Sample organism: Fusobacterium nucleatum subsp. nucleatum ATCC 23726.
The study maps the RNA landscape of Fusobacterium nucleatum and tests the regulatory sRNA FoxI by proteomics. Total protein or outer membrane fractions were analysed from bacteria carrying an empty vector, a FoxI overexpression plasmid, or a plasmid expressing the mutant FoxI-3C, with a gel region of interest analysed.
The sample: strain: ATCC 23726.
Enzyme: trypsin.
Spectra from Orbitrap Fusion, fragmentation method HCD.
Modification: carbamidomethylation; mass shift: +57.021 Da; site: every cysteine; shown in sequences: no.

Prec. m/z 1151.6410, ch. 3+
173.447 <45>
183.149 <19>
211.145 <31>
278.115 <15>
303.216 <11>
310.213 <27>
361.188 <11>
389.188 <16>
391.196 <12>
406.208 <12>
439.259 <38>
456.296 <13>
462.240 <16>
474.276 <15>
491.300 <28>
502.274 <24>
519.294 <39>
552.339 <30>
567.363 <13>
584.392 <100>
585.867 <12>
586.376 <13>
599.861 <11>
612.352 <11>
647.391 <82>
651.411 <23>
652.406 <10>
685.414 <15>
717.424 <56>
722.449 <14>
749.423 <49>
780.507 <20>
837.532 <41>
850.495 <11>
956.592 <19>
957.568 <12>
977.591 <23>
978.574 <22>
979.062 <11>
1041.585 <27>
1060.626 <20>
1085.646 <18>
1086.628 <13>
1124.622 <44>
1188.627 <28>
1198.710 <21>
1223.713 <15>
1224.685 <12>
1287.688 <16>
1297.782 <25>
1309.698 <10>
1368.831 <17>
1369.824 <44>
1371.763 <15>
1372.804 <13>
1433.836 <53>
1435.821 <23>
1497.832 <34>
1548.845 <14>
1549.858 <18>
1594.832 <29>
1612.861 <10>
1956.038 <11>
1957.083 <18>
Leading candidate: KYNLKPLVEIVATGTGGVDPLVM[+15.9949]GM[+15.9949]GPVPAIRK (confidence 99%)
Modifications: oxidation on M23 and oxidation on M25
Elemental formula: C155H262N40O44S2
Error: +2.2 ppm
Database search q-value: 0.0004
Observed mass: 3451.901 Da
Order not shown by the fragments: K1-N3, P6-V8, T13-V18, P20-L21, G24-M25, P27-V28, P29-I31, R32-K33
Fragment annotation:
183.15  internal PL-CO
211.15  internal PL
278.12  internal YN
303.22  y2
310.21  internal PLV
389.19  b3-NH3
391.20  internal YNL
406.21  b3
439.26  internal PLVE
491.30  a4
502.27  b4-NH3
519.29  b4
552.34  internal PLVEI
567.36  y5-NH3
584.39  y5
599.86  b10++
647.39  b5
651.41  internal PLVEIV
717.42  y14-CH4SO++
749.42  y14++
780.51  y7
837.53  y8
956.59  b8
977.59  y10-CH4SO
1041.59  y10
1085.65  b9
1124.62  b22-NH3++
1188.63  y11
1198.71  b10
1287.69  y12
1297.78  b11
1368.83  b12
1433.84  y14-CH4SO
1497.83  y14
1594.83  y15-H2O
1612.86  y15